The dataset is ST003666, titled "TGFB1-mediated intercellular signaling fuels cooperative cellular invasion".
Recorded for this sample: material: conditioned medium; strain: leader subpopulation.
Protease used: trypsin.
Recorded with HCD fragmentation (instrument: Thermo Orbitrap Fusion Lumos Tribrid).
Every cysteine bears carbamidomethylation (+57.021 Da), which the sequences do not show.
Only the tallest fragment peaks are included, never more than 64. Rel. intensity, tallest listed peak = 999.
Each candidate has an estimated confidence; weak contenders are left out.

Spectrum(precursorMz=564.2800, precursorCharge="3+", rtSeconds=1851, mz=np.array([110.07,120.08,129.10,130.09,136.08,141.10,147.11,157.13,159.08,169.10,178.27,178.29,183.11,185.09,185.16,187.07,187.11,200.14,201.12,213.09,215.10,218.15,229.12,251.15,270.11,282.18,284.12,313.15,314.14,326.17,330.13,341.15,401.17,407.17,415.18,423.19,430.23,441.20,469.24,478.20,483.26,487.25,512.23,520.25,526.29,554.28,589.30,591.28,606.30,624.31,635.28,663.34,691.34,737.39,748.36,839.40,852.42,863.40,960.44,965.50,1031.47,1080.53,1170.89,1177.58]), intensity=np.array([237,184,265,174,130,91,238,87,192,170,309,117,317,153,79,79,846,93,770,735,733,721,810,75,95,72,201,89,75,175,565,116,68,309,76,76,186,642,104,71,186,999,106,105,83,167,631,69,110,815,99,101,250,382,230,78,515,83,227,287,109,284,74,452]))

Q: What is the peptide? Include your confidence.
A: IDVDAPDIDIHGPDAK
Posterior probability: 0.99

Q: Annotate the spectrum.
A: 147.11 [y1] | 218.15 [y2] | 430.23 [y4] | 487.25 [y5] | 624.31 [y6] | 737.39 [y7] | 852.42 [y8] | 965.50 [y9] | 483.26 [y9 2+] | 1080.53 [y10] | 1177.58 [y11] | 589.30 [y11 2+] | 229.12 [b2] | 839.40 [b8] | 129.10 [y1-H2O] | 130.09 [y1-NH3] | 200.14 [y2-H2O] | 469.24 [y5-H2O] | 606.30 [y6-H2O] | 201.12 [a2] | 141.10 [AP-CO internal] | 159.08 [DA-CO internal] | 169.10 [AP internal] | 185.09 [PD-CO internal] | 187.07 [DA internal] | 187.11 [DV-CO internal] | 213.09 [PD internal] | 215.10 [DV internal] | 251.15 [IH internal] | 270.11 [GPD internal] | 284.12 [DAP internal] | 326.17 [PDI internal] | 330.13 [DVD internal] | 341.15 [GPDA internal] | 401.17 [DVDA internal] | 407.17 [HGPD internal] | 441.20 [PDID internal] | 554.28 [PDIDI internal] | 691.34 [PDIDIH internal] | 110.07 [imm(H)]

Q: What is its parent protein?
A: Neuroblast differentiation-associated protein AHNAK (AHNAK, Q09666), residues 3260 to 3275.

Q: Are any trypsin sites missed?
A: No site was missed.